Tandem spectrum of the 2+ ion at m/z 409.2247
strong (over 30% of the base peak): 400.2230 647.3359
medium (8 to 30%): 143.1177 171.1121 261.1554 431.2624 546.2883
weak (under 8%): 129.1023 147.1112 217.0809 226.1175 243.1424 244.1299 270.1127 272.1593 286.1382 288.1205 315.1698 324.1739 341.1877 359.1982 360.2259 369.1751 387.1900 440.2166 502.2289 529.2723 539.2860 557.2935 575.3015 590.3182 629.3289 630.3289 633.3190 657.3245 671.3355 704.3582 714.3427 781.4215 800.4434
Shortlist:
* GLTDAVNK, probability 99%
Modifications: none
Formula: C34H60N10O13
Precursor mass error: +0.9 ppm
Share of listed intensity explained: 88%
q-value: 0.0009
Observed mass: 816.435 Da
Order not shown by the fragments: G1-L2
Assignments: y6 647.3359 | p-H2O^2 400.2230 | y5 546.2883 | a2 143.1177 | y4 431.2624 | y2 261.1554 | b2 171.1121 | y3 360.2259 | internal TDA 288.1205 | y6^2 324.1739 | y2-NH3 244.1299 | internal TD 217.0809 | b3 272.1593 | b5-H2O 440.2166 | b4 387.1900 | b6-H2O 539.2860 | y1-H2O 129.1023 | b4-H2O 369.1751 | b6 557.2935 | y6-H2O 629.3289 | y6-H2O^2 315.1698 | y1 147.1112 | internal DAV 286.1382 | b7 671.3355

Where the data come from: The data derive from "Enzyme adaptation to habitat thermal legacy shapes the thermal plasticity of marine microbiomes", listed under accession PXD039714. Sample conditions: organism: marine sediment microbial community; material: marine sediment proteome. Proteolytic enzyme: trypsin. Instrument of acquisition: TripleTOF 5600.